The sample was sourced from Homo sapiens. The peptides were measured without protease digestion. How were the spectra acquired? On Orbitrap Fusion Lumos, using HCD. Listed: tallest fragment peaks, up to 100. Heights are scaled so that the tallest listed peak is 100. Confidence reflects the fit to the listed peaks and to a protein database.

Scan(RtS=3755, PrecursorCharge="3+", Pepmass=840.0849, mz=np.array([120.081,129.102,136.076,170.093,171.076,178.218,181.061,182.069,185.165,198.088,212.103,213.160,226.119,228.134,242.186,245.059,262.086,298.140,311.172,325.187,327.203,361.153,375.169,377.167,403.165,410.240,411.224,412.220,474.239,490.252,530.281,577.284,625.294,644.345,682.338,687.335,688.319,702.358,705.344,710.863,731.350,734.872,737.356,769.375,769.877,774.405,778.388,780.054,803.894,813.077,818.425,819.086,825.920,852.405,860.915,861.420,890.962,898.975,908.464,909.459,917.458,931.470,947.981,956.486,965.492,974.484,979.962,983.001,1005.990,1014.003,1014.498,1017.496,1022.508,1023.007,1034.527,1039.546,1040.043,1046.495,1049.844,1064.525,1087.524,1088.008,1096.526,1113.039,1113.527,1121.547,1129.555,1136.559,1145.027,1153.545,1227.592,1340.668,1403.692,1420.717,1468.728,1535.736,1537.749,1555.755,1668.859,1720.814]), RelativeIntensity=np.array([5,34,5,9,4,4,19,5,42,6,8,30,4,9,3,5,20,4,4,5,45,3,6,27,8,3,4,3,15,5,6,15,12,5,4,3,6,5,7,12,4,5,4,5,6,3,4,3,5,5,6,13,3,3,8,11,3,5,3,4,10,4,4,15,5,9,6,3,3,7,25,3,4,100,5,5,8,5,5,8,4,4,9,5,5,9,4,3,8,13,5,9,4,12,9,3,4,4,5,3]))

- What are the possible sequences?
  {"VLNM(+15.99)PNLNADQRNGFIQSLKDD": 0.99}

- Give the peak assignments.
  120.081 immonium F, 185.165 a2, 212.103 PN internal, 213.160 b2, 228.134 LN internal, 242.186 LK internal, 262.086 NM(+15.99) internal, 325.187 PNL internal, 327.203 b3, 375.169 LNM(+15.99) internal, 377.167 y3, 410.240 b4-CH4SO, 474.239 b4, 490.252 y4, 577.284 y5, 625.294 PNLNAD internal, 687.335 y6-H2O, 688.319 y6-NH3, 705.344 y6, 710.863 y12^2, 731.350 y19^3, 803.894 y14^2, 818.425 y7, 852.405 y15-NH3^2, 860.915 y15^2, 861.420 y15^2 13C, 917.458 y16^2, 965.492 y8, 974.484 y17^2, 1005.990 b18-H2O^2, 1014.003 y18-H2O^2, 1014.498 y18-NH3^2, 1022.508 y9, 1023.007 y18^2, 1034.527 b10-CH4SO, 1064.525 y19-CH4SO^2, 1087.524 y19-H2O^2, 1088.008 y19-NH3^2, 1096.526 y19^2, 1121.547 y20-CH4SO^2, 1136.559 y10, 1145.027 y20-NH3^2, 1153.545 y20^2, 1403.692 y12-NH3, 1420.717 y12, 1535.736 y13, 1720.814 y15